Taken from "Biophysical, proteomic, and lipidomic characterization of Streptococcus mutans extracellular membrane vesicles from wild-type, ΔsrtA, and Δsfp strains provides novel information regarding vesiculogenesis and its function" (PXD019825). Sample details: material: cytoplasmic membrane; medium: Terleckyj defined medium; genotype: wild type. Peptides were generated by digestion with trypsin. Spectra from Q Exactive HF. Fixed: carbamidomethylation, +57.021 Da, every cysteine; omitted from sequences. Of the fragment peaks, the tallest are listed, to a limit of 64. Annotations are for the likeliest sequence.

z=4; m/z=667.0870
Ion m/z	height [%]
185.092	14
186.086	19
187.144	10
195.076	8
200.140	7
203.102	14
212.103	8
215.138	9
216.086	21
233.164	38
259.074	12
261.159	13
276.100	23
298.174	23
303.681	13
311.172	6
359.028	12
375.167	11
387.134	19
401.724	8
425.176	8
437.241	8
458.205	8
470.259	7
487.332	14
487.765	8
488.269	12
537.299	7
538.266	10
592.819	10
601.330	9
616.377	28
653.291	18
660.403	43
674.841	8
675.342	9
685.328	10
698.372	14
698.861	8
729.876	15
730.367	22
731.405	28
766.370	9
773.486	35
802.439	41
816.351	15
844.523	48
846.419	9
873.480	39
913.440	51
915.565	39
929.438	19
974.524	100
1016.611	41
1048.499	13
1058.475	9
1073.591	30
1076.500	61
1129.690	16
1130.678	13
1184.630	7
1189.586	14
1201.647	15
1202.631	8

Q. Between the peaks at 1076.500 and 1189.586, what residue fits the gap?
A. Delta = 113.086; match: leucine or isoleucine (L/I) (residue mass 113.084).

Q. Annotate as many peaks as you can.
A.
- y4, 487.332
- y5 +E, 616.377
- y6 +D, 731.405
- y7 +A, 802.439
- y7^2, 401.724
- y8 +A, 873.480
- y8^2, 437.241
- y9 +T, 974.524
- y9^2, 487.765
- y10 +V, 1073.591
- y10^2, 537.299
- y11 +Q, 1201.647
- y11^2, 601.330
- y12^2 +M(ox), 674.841
- b2 +FL, 261.159
- b6, 685.328
- b8 +LD, 913.440
- b9 +Y, 1076.500
- b10 +I, 1189.586
- y3-17^2, 200.140
- y11-17, 1184.630
- y11-17^2, 592.819
- y13-18^2, 729.876
- y13-17^2, 730.367
- a2, 233.164
- int. QM(ox), 276.100
- int. M(ox)QV, 375.167
- int. ASHE, 425.176
- y12^2+i, 675.342

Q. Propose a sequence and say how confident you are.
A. FLASHELDYIQM(ox)QVTAADEALRK
Confidence in the match: 99%
Looks chimeric with: TTLTAAITTVLAR (2+, m/z 666.40): b2 203.102, b5 488.269, y6 660.403, y7 773.486, y8 844.523, y9 915.565, y10 1016.611, y11 1129.690